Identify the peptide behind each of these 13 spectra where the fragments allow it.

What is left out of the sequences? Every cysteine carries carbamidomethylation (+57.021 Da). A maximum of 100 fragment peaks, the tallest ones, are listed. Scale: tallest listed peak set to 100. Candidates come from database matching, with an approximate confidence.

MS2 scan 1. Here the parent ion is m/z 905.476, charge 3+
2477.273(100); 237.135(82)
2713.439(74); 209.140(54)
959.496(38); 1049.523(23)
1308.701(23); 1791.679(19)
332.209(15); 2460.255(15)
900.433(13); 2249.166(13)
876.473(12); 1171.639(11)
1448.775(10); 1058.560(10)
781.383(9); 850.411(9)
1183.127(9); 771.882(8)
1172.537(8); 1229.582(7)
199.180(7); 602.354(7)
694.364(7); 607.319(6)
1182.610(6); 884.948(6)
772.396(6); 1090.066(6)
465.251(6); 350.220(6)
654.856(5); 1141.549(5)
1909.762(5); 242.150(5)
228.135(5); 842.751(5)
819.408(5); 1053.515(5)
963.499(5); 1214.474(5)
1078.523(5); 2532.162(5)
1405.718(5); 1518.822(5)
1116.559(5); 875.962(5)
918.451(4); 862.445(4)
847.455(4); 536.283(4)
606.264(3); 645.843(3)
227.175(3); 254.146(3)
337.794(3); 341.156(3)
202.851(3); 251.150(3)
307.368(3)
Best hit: HVIDAANELGASQVHLVYGHGGDLLK as its M+1 isotope (confidence 0.99)
Assignments: int. LL-CO = 199.180, a2 = 209.140, int. LL = 227.175, int. QV = 228.135, b2 = 237.135, int. LGA = 242.150, int. HL = 251.150, b3-H2O = 332.209, b3 = 350.220, b4 = 465.251, b5 = 536.283, y6 = 602.354, b6 = 607.319, y12-H2O(2+) = 645.843, y12(2+) = 654.856, b14-H2O(2+) = 694.364, b15(2+) = 771.882, b16-H2O(2+) = 819.408, y16(2+) = 847.455, b8 = 850.411, y17(2+) = 875.962, y9 = 959.496, b9 = 963.499, y10 = 1058.560, y22-NH3(2+) = 1116.559, y11 = 1171.639, y23(2+) = 1182.610, y12 = 1308.701, b14 = 1405.718, y14-NH3 = 1518.822, y22 = 2249.166, y24-NH3 = 2460.255, y24 = 2477.273

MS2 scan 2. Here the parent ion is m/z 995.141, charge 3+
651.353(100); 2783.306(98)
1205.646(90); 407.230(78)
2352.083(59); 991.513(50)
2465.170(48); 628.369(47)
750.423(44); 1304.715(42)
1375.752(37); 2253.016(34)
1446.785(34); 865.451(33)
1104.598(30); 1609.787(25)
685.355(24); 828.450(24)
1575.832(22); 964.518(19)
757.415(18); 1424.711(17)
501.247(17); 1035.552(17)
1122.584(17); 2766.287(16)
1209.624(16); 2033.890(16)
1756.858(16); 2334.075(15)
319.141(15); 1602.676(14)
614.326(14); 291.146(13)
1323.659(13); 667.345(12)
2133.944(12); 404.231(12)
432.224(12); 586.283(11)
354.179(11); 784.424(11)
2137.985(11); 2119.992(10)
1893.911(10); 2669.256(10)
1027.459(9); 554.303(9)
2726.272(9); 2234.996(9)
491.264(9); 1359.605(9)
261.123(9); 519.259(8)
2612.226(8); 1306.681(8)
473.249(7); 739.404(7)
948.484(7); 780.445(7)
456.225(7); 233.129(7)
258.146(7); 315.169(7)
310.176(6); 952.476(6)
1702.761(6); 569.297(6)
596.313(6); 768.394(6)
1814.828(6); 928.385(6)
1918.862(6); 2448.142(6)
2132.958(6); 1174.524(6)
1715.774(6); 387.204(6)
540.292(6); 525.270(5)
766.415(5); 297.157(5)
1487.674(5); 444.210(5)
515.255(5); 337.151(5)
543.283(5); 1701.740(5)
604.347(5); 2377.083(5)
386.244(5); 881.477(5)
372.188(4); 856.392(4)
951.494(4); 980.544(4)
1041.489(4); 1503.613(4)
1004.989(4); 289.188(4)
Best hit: SIGGGFIVDEDHFGQTNSSAVDVPFPYK (confidence 0.99)
Assignments: int. PY-CO = 233.129, b3 = 258.146, int. PY = 261.123, b4-H2O = 297.157, y2 = 310.176, b4 = 315.169, int. GGGF = 319.141, b5-H2O = 354.179, b5 = 372.188, y3 = 407.230, a6 = 491.264, b6-H2O = 501.247, b6 = 519.259, y4 = 554.303, y11-H2O(2+) = 596.313, b7-H2O = 614.326, y5 = 651.353, y6 = 750.423, y7 = 865.451, y8 = 964.518, y18(2+) = 1004.989, y9 = 1035.552, y10 = 1122.584, y11 = 1209.624, y12 = 1323.659, y13 = 1424.711, y15 = 1609.787, y16 = 1756.858, y17 = 1893.911, y19-H2O = 2119.992, y19 = 2137.985, y20-H2O = 2234.996, y20 = 2253.016, y21-H2O = 2334.075, y21 = 2352.083, y22-NH3 = 2448.142, y22 = 2465.170, y23 = 2612.226, y24 = 2669.256, y25 = 2726.272, y26-NH3 = 2766.287, y26 = 2783.306

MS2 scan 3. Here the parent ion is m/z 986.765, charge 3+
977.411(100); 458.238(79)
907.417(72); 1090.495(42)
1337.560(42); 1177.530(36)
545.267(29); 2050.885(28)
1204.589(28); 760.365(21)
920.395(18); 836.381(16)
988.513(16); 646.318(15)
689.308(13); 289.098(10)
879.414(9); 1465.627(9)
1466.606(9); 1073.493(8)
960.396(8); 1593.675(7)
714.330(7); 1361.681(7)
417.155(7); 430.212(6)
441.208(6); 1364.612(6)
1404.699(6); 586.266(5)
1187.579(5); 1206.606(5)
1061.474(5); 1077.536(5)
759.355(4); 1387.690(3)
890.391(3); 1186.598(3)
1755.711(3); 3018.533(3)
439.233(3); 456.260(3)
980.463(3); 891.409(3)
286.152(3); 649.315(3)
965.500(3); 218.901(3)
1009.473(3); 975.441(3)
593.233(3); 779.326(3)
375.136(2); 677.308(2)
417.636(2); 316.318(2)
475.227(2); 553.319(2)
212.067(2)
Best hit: KWDMQFAPSICQQCSLGCNTSPGER as its M+1 isotope (confidence 0.99)
Assignments: y2-H2O = 286.152, int. CQ = 289.098, int. DMQ = 375.136, int. CQQ = 417.155, b3 = 430.212, y4-NH3 = 441.208, y4 = 458.238, y5 = 545.267, int. PSICQ = 586.266, y6 = 646.318, b5 = 689.308, int. PSICQQ = 714.330, y7 = 760.365, b6 = 836.381, b7-NH3 = 890.391, b7 = 907.417, y8 = 920.395, y9-NH3 = 960.396, y9 = 977.411, y19(2+) = 1061.474, b9-H2O = 1073.493, y10 = 1090.495, y11 = 1177.530, b10 = 1204.589, y12 = 1337.560, b11 = 1364.612, y13 = 1465.627, y14 = 1593.675, y18 = 2050.885

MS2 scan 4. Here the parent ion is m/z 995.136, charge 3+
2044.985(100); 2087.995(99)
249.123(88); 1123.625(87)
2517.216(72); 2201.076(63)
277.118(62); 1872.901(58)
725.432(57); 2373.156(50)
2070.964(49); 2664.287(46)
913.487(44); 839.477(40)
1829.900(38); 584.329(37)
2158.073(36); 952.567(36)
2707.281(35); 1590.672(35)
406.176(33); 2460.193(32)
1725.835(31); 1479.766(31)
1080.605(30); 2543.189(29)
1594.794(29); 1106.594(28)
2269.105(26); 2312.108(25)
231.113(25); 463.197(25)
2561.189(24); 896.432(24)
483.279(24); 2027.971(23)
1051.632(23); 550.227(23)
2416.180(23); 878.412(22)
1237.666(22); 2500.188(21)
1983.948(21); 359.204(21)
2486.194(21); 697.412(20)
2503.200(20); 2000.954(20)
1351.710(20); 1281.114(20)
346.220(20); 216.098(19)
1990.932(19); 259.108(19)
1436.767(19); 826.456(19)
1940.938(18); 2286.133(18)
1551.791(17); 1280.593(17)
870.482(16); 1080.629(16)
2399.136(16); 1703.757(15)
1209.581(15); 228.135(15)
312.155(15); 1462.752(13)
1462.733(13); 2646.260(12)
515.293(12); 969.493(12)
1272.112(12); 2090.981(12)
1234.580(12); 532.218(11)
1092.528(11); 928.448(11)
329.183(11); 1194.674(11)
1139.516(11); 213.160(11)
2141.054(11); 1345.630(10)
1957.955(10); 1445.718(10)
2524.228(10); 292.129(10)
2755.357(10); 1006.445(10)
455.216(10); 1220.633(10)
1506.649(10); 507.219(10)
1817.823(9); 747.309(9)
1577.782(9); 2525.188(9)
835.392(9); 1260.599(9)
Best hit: EFFGSSQLSQFMDQNNPLSEITHK(+43.01)R (confidence 0.90)
Assignments: int. SQ = 216.098, a2 = 249.123, b2-H2O = 259.108, b2 = 277.118, int. FGS = 292.129, int. SQL = 329.183, y2 = 346.220, b3-H2O = 406.176, b4-H2O = 463.197, y3 = 483.279, b5-H2O = 550.227, y4 = 584.329, y5 = 697.412, y6 = 826.456, b8-H2O = 878.412, y7 = 913.487, y15-NH3(2+) = 928.448, y18-NH3(2+) = 1092.528, y9-NH3 = 1106.594, y9 = 1123.625, y10-NH3 = 1220.633, y10 = 1237.666, y22-NH3(2+) = 1272.112, y23-NH3(2+) = 1345.630, y11 = 1351.710, y12-NH3 = 1462.733, y12 = 1479.766, y13-NH3 = 1577.782, y13 = 1594.794, y14 = 1725.835, y15 = 1872.901, y16-NH3 = 1983.948, y16 = 2000.954, y17 = 2087.995, y18 = 2201.076, y19-NH3 = 2312.108, y20-NH3 = 2399.136, y20 = 2416.180, y21-NH3 = 2486.194, y21 = 2503.200, y22-NH3 = 2543.189, y23 = 2707.281

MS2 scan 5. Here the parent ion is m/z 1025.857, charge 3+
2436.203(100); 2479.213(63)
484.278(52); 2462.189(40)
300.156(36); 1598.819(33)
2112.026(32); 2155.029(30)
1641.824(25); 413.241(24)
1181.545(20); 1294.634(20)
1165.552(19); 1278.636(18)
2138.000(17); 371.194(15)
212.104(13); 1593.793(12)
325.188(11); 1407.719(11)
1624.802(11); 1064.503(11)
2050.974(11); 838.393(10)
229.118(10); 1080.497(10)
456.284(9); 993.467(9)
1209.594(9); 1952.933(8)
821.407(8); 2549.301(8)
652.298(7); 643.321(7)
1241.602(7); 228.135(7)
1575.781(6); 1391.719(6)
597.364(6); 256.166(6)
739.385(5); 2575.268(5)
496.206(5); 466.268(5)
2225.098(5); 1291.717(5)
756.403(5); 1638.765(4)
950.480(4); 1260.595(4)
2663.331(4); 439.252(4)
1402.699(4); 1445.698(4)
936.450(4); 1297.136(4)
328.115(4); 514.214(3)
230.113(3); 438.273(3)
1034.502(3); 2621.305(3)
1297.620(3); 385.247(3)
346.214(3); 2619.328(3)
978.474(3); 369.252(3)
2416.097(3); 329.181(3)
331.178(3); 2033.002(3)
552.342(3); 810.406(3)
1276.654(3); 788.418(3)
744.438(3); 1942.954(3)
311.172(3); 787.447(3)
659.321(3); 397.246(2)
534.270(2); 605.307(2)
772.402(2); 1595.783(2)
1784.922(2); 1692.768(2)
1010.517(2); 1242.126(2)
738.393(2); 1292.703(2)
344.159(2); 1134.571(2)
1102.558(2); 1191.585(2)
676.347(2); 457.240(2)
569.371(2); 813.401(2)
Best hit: DIALAIPNIPDDSVPVGKDENDNVEVK(+43.01)R (confidence 0.35); or DIALAIPNIPDDSVPVGK(+43.01)DENDNVEVKR (confidence 0.20); or none of these (confidence 0.45)
Assignments (best match): b2 = 229.118, int. ALA = 256.166, b3 = 300.156, int. IPN = 325.188, int. PDD = 328.115, int. IALA = 369.252, a4 = 385.247, b4 = 413.241, int. IPNI = 438.273, a5 = 456.284, b5-H2O = 466.268, b5 = 484.278, int. PDDSV = 514.214, a6 = 569.371, b6 = 597.364, int. PNIPDD = 652.298, y6 = 787.447, y14(2+) = 821.407, y20(2+) = 1134.571, y21(2+) = 1191.585, y10 = 1260.595, y12 = 1445.698, y14-NH3 = 1624.802, y14 = 1641.824, y17 = 1942.954, y19-NH3 = 2138.000, y19 = 2155.029, y22-NH3 = 2462.189, y22 = 2479.213, y23-NH3 = 2575.268, y24 = 2663.331

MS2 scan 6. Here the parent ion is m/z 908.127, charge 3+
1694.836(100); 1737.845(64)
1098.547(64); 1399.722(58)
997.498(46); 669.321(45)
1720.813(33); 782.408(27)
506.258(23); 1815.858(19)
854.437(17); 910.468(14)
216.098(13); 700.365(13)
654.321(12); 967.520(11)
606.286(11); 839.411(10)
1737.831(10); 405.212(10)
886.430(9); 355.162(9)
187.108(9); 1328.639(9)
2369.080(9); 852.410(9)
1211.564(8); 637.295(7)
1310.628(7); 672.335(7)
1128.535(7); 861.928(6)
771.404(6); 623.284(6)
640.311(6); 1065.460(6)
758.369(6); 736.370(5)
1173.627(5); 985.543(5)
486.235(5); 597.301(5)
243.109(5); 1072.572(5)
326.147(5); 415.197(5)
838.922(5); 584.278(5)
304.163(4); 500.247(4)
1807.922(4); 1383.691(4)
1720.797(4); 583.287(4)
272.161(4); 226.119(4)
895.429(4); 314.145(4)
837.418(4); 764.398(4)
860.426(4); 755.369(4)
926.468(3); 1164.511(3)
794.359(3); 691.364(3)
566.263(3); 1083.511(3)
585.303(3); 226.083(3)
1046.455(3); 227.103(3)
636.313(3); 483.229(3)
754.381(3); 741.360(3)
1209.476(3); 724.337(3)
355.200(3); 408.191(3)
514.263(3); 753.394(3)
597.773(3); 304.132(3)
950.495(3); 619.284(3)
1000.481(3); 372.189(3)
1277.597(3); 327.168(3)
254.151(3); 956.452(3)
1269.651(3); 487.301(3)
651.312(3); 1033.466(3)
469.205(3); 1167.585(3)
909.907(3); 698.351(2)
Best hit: SVANQTAVTIPAGENK(+43.01)TSQIYTTER (confidence 0.90)
Assignments: b2 = 187.108, int. SQ = 216.098, int. PAG = 226.119, int. NQ = 243.109, int. TAV-H2O = 254.151, int. TAV = 272.161, y2 = 304.163, int. ANQ = 314.145, b4-NH3 = 355.162, b4 = 372.189, y3 = 405.212, int. ENK(+43.01) = 415.197, int. PAGEN = 469.205, b5 = 500.247, y4 = 506.258, b6-H2O = 583.287, int. PAGENK(+43.01) = 640.311, y5-H2O = 651.312, b7-H2O = 654.321, y5 = 669.321, b7 = 672.335, b8-H2O = 753.394, b8-NH3 = 754.381, y6-H2O = 764.398, b8 = 771.404, y6 = 782.408, b9-H2O = 854.437, y15-H2O(2+) = 860.426, y7 = 910.468, b10-H2O = 967.520, b10 = 985.543, y8 = 997.498, y9 = 1098.547, y21-NH3(2+) = 1167.585, y10 = 1269.651, y11 = 1383.691, y15-NH3 = 1720.813, y15 = 1737.845

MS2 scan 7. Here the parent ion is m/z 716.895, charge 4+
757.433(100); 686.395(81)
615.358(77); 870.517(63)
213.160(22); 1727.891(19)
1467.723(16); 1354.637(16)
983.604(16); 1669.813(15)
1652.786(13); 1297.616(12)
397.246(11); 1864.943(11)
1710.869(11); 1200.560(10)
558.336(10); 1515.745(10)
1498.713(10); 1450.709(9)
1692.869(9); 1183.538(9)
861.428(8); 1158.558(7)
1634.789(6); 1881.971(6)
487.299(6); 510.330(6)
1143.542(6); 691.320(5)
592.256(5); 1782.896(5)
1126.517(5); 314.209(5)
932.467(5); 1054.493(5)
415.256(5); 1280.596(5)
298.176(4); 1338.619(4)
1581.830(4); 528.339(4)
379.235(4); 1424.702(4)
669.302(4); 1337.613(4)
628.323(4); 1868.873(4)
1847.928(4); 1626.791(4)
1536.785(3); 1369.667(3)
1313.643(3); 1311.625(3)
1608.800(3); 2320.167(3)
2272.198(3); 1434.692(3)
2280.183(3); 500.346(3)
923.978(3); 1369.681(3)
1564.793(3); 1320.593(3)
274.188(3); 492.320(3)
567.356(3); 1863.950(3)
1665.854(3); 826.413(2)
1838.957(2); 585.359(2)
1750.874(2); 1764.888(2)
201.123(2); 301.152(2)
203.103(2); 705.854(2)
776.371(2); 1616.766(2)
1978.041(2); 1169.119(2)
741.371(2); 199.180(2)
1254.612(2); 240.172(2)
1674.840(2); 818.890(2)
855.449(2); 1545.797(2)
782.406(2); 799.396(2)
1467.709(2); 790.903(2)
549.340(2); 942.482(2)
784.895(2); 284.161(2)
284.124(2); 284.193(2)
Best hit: IVTTLGPATDRDNNLEK(+43.01)IIAAGANVVR (confidence 0.90)
Assignments: int. VT = 201.123, int. TT = 203.103, b2 = 213.160, y2 = 274.188, int. EK(+43.01) = 301.152, b3 = 314.209, b4-H2O = 397.246, b4 = 415.256, y4 = 487.299, a5 = 500.346, b5-H2O = 510.330, b5 = 528.339, y5 = 558.336, b6-H2O = 567.356, b6 = 585.359, y6 = 615.358, y7 = 686.395, y8 = 757.433, b15-H2O(2+) = 782.406, y9 = 870.517, y10 = 983.604, y22(2+) = 1169.119, b15-NH3 = 1564.793, b15 = 1581.830, b16-H2O = 1692.869, b16 = 1710.869, b17-H2O = 1863.950, b17-NH3 = 1864.943, b17 = 1881.971, b18-NH3 = 1978.041

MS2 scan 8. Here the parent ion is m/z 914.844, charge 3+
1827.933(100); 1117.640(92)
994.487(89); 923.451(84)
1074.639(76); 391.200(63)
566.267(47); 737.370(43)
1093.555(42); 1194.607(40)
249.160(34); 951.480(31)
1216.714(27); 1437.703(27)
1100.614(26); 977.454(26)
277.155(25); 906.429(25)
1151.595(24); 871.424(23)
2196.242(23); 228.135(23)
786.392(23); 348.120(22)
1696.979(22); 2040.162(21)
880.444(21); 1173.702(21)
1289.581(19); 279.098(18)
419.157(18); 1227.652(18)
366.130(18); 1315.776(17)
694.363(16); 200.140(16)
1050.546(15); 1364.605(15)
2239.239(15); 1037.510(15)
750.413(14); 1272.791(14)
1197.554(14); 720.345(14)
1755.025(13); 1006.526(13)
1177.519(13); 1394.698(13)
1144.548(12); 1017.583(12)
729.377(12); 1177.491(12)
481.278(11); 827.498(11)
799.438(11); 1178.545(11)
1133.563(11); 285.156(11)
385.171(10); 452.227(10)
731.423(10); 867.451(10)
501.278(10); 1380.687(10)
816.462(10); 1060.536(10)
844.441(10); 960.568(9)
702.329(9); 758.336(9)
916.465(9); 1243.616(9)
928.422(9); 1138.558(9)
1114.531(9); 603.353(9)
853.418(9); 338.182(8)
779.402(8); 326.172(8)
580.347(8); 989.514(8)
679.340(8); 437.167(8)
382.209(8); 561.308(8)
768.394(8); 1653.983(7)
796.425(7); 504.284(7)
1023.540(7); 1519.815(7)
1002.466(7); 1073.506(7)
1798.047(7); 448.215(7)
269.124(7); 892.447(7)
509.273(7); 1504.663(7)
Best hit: YINIGVAVDTPNGLVVPVFK(+43.01)DVNKK (confidence 0.30); or none of these (confidence 0.70)
Assignments: a2 = 249.160, b2 = 277.155, b3 = 391.200, b4 = 504.284, b5 = 561.308, y5 = 603.353, b7 = 731.423, y9-NH3 = 1100.614, y9 = 1117.640, y10 = 1216.714, y11 = 1315.776, y15 = 1696.979, y16 = 1798.047, y21 = 2239.239

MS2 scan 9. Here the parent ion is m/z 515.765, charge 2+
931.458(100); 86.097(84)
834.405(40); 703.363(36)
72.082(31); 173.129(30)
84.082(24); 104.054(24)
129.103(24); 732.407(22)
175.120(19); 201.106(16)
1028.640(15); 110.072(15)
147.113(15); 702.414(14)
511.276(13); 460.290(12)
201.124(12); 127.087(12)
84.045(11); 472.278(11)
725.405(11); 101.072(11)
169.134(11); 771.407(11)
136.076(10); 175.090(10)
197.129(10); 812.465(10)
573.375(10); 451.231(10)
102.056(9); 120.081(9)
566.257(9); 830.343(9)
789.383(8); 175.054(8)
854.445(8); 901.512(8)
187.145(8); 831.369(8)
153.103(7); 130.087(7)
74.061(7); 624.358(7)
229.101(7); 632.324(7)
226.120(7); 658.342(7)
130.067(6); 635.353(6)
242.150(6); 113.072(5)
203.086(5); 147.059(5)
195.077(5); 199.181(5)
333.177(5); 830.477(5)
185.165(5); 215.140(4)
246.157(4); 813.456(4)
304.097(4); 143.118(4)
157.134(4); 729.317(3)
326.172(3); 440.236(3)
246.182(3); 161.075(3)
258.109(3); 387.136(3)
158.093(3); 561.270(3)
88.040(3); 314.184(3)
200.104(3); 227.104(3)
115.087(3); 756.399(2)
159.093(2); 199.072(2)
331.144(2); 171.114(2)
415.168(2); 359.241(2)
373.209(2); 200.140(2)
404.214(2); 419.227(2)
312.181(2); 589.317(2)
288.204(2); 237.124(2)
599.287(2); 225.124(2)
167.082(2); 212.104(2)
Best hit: VPMADLAGEK (confidence 0.90)
Assignments: imm(V) = 72.082, imm(E-H2O) = 84.045, imm(K-NH3) = 84.082, imm(L/I) = 86.097, imm(D) = 88.040, imm(E) = 102.056, imm(M) = 104.054, y1-H2O = 129.103, y1-NH3 = 130.087, y1 = 147.113, a2 = 169.134, b2 = 197.129, int. LAG = 242.150, int. AGE = 258.109, y3 = 333.177, y4 = 404.214, int. PMAD = 415.168, int. PMADLA = 599.287, y6 = 632.324, y7 = 703.363, y8 = 834.405, y9 = 931.458

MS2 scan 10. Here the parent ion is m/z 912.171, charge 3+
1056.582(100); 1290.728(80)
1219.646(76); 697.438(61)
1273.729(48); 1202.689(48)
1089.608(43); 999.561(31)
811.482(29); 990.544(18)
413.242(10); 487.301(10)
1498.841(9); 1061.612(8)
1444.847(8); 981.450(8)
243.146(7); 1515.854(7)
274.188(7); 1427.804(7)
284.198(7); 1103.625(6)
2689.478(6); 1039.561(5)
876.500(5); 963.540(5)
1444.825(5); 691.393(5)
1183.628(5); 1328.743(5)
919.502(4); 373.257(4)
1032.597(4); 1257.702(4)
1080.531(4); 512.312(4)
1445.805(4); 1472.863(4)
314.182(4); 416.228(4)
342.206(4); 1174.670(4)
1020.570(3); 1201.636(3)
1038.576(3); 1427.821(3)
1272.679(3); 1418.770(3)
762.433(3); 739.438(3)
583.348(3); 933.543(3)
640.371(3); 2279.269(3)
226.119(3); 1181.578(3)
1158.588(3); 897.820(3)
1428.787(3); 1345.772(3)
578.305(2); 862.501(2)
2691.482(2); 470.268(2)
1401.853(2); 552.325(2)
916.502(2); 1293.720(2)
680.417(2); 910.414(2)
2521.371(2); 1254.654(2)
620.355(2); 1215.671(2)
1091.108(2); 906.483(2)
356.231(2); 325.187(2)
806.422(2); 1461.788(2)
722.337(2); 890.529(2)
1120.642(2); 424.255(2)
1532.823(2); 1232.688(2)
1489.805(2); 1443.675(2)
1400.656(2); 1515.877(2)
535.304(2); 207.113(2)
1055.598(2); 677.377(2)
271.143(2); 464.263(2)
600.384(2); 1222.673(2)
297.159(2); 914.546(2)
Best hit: no confident match

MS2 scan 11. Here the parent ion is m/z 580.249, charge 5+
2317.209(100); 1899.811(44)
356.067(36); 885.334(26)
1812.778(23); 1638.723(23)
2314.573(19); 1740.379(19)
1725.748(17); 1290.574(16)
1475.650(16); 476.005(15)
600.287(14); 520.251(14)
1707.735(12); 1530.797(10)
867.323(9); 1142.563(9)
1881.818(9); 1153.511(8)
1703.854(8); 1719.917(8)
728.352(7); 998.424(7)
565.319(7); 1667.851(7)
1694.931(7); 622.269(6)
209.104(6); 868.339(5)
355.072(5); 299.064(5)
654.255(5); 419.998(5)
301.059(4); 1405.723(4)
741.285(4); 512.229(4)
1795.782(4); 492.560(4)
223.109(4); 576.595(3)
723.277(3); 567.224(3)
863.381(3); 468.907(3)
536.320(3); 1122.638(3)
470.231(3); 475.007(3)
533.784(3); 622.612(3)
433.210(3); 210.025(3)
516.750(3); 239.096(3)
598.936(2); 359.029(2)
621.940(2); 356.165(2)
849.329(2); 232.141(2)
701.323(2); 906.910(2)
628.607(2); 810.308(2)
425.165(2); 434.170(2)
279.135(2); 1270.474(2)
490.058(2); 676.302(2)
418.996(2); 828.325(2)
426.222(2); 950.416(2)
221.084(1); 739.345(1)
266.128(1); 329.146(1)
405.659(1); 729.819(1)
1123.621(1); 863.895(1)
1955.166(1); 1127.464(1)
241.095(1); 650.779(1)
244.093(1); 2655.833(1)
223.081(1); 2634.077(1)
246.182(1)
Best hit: (+27.99)-SEQHGSSSGLSSSYGQHGSGSHQSSGHGR (confidence 0.90)
Assignments: y2 = 232.141, int. QH = 266.128, y7-NH3(2+) = 356.165, b8-H2O(2+) = 405.659, y4 = 426.222, y8(2+) = 433.210, b9-H2O(2+) = 434.170, y15(3+) = 492.560, b5 = 567.224, y6 = 600.287, b6 = 654.255, b7-H2O = 723.277, y7 = 728.352, y15-NH3(2+) = 729.819, b7 = 741.285, b8-H2O = 810.308, b8 = 828.325, y17(2+) = 863.381, b9-H2O = 867.323, b9 = 885.334, y18(2+) = 906.910, y19(2+) = 950.416, b10 = 998.424, y12 = 1153.511, y13 = 1290.574, y15 = 1475.650, y16 = 1638.723, y17-H2O = 1707.735, y17 = 1725.748, y18-NH3 = 1795.782, y18 = 1812.778, y19-H2O = 1881.818, y19 = 1899.811

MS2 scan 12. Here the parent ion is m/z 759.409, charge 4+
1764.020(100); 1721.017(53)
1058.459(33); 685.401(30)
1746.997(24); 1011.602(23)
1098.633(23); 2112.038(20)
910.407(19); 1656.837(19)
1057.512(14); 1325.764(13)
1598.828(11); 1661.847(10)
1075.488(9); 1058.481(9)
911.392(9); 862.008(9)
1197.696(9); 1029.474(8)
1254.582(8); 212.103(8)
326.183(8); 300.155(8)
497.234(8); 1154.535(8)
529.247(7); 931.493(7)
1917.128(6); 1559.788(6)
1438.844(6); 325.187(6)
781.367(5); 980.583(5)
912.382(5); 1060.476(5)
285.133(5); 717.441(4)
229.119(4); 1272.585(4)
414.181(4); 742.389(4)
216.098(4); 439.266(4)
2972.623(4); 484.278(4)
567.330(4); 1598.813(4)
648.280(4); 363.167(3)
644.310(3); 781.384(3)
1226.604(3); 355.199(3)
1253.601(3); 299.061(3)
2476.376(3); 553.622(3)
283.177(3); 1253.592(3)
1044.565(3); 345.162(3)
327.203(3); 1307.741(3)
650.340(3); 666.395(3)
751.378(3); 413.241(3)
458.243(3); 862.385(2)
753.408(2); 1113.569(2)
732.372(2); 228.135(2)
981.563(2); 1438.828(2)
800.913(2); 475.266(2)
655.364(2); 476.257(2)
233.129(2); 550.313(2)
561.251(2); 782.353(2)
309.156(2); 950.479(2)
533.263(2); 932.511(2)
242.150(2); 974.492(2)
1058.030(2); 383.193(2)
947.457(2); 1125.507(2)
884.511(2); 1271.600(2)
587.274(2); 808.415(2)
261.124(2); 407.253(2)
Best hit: QSALDFHEFPVPGK(+43.01)IQVSPTKPLATQR (confidence 0.40); or none of these (confidence 0.60)
Assignments: b2 = 216.098, int. QV = 228.135, int. LD = 229.119, int. IQ = 242.150, int. FH = 285.133, int. ALD = 300.155, int. PGK(+43.01) = 326.183, int. PTK = 327.203, b4-NH3 = 383.193, y7(2+) = 407.253, int. FHE = 414.181, int. PGK(+43.01)I = 439.266, y4-NH3 = 458.243, y4 = 475.266, b5-H2O = 497.234, b9-H2O(2+) = 529.247, int. FHEF = 561.251, int. PGK(+43.01)IQ = 567.330, b6-H2O = 644.310, int. PGK(+43.01)IQV = 666.395, y6 = 685.401, b7-H2O = 781.367, b7-NH3 = 782.353, b8-H2O = 910.407, b8-NH3 = 911.392, y18(2+) = 980.583, y9 = 1011.602, b9-NH3 = 1058.459, b9 = 1075.488, y10 = 1098.633, b10-H2O = 1154.535, y11 = 1197.696, b11-H2O = 1253.592, b11-NH3 = 1254.582, b11 = 1271.600, y12-H2O = 1307.741, y12 = 1325.764, y13 = 1438.844, y16-NH3 = 1746.997, y16 = 1764.020

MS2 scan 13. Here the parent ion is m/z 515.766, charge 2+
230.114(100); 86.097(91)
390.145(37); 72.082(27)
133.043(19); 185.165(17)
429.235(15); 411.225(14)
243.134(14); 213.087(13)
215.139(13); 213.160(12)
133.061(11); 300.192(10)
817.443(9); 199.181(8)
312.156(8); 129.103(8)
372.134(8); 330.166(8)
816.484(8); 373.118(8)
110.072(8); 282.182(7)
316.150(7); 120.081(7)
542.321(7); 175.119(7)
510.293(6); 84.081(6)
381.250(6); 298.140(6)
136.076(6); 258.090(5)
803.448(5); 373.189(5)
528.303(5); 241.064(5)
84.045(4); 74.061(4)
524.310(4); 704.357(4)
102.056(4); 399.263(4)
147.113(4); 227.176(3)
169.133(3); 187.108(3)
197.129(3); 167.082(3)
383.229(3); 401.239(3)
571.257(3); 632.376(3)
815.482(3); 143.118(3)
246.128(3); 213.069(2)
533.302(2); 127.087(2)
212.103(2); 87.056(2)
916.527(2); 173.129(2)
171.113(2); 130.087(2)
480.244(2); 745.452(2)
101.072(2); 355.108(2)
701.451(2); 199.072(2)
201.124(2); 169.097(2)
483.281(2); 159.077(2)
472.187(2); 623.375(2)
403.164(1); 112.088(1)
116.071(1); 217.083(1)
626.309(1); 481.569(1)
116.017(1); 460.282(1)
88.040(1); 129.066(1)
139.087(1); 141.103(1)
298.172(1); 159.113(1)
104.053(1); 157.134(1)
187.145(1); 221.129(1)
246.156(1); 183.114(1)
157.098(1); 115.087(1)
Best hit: IESVLVCPN (confidence 0.99)
Assignments: imm(V) = 72.082, imm(E-H2O) = 84.045, imm(L/I) = 86.097, imm(N) = 87.056, imm(E) = 102.056, imm(C(cam)) = 133.043, y1 = 133.061, int. SV-CO = 159.113, int. SV-H2O = 169.097, int. VL-CO = 185.165, int. SV = 187.108, int. ES-H2O = 199.072, y2-H2O = 212.103, y2-NH3 = 213.087, int. VL = 213.160, a2 = 215.139, int. ES = 217.083, y2 = 230.114, b2 = 243.134, int. CP = 258.090, int. SVL-H2O = 282.182, int. ESV-H2O = 298.140, int. SVL = 300.192, b3-H2O = 312.156, int. ESV = 316.150, b3 = 330.166, y3-H2O = 372.134, y3-NH3 = 373.118, int. LVC = 373.189, y3 = 390.145, int. SVLV = 399.263, a4 = 401.239, b4-H2O = 411.225, b4 = 429.235, y4-NH3 = 472.187, b5-H2O = 524.310, b5 = 542.321, b6-H2O = 623.375

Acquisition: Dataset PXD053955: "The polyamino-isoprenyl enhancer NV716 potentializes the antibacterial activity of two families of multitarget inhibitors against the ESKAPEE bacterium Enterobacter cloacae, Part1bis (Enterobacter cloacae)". Derived from Enterobacter cloacae. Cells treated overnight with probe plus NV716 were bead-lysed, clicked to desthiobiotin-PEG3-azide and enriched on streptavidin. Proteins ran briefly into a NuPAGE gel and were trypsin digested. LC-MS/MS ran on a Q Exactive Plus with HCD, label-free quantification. Proteins were proteolysed with trypsin. Spectrometer: Q Exactive Plus. Multiply charged fragments may be listed at their singly charged m/z, since the data were charge-deconvoluted.